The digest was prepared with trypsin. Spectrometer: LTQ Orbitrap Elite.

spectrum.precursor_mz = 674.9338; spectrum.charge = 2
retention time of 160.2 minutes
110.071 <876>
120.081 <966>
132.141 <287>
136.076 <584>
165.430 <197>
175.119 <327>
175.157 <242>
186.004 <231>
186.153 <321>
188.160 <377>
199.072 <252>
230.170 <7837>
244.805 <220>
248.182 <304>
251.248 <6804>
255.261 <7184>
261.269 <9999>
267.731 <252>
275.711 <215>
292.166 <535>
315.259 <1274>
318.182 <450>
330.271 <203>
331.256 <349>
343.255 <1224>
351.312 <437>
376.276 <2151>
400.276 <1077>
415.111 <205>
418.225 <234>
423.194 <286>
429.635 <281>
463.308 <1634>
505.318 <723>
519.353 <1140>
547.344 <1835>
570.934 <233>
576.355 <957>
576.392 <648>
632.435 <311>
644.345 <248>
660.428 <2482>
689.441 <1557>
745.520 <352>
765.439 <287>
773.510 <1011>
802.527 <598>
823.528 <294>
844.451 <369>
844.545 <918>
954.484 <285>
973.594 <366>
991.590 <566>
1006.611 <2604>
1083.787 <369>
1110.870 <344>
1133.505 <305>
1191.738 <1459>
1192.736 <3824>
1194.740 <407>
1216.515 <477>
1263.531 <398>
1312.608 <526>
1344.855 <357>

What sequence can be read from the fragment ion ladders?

A neutral mass of 1347.853 Da follows from the precursor at m/z 674.9338 with charge 2+.

From the C-terminus, the y series, with water plus one proton (19.018) as its origin:
y1 376.276: +357.258 = K(+229.16)
y2 505.318: +129.042 = E
y3 576.355: +71.037 = A
y4 689.441: +113.086 = L/I
y5 802.527: +113.086 = L/I
y7 1006.611: +204.084 = possibly F + G (order not shown)
Step from the final y ion to the whole peptide (MH+): 342.25 = L/I with the terminal +229.16

Reading the b ions from the N-terminus, with a proton (1.007) as the start:
b1 343.255: +342.248 = L/I with the terminal +229.16
b2 400.276: +57.021 = G
b3 547.344: +147.068 = F
b4 660.428: +113.084 = L/I
b5 773.510: +113.082 = L/I
b6 844.545: +71.035 = A
b7 973.594: +129.049 = E
(MH+ - H2O) less the final b ion: 357.26 = K(+229.16)

The spectrum matches (tmt)-IGFLIAEK(tmt), whose calculated mass is 1347.853 Da. The ladders do not distinguish L from I.

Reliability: 0.99
Labelled peaks: {"120.08": "imm. F", "230.17": "tag ion", "315.26": "a(1)", "318.18": "int(GFL)", "343.26": "b(1)", "376.28": "y(1)", "400.28": "b(2)", "505.32": "y(2)", "519.35": "a(3)", "547.34": "b(3)", "576.36": "y(3)", "632.44": "a(4)", "660.43": "b(4)", "689.44": "y(4)", "745.52": "a(5)", "773.51": "b(5)", "802.53": "y(5)", "844.55": "b(6)", "973.59": "b(7)", "1006.61": "y(7)"}